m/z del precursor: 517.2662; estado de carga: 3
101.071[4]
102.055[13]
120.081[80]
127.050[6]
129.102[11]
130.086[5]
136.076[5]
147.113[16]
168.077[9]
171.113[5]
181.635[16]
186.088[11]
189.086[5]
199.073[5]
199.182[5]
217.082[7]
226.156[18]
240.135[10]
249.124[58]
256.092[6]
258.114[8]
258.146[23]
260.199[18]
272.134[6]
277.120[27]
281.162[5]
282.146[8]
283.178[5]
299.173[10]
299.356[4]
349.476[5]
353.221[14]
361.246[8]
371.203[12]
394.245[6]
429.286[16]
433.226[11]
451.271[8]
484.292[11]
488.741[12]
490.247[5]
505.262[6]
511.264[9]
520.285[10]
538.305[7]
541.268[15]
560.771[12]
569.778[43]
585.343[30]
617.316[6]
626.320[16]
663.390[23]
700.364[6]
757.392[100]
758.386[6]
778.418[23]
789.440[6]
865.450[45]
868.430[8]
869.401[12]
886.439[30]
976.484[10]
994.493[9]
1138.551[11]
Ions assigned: 101.071 -> a1; 102.055 -> immonium E; 120.081 -> immonium F; 129.102 -> y1-H2O; 130.086 -> y1-NH3; 147.113 -> y1; 168.077 -> b2-H2O; 171.113 -> int(GL); 186.088 -> b2; 199.073 -> int(SE-H2O); 217.082 -> int(SE); 226.156 -> int(PK); 240.135 -> int(LGS-H2O); 258.146 -> int(LGS); 281.162 -> b3-H2O; 282.146 -> b3-NH3; 283.178 -> int(GPK); 299.173 -> b3; 394.245 -> b4-H2O; 429.286 -> y4; 433.226 -> y8++; 451.271 -> b5-H2O; 488.741 -> y9-H2O++; 511.264 -> precursor-H2O+++; 538.305 -> b6-H2O; 541.268 -> y10++; 560.771 -> y11-H2O++; 569.778 -> y11++; 617.316 -> y12-H2O++; 626.320 -> y12++; 663.390 -> y6; 778.418 -> y7; 865.450 -> y8; 869.401 -> b9-H2O; 976.484 -> y9-H2O; 994.493 -> y9; 1138.551 -> y11
ID: QGLLGSESDFSGPKK (firm)
Formula: C67H108N18O24
Monoisotopic mass: 1548.7784 Da
Explained intensity: 56%
Protein match: Probable alpha,alpha-trehalose-phosphate synthase [UDP-forming] 7 (TPS7, Q9LMI0)
Species: Arabidopsis thaliana
Measured neutral mass: 1548.777 Da
Order taken from the database: Q1-G2, F10-S11, G12-K14

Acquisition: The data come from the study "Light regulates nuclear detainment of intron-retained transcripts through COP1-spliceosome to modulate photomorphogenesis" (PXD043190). The sample comes from Arabidopsis thaliana. The sample: genotype: DCS2 overexpression (YFP tag); treatment: immunoprecipitation bait DCS2 (YFP tag). Enzyme: trypsin. These are HCD spectra acquired on Orbitrap Fusion.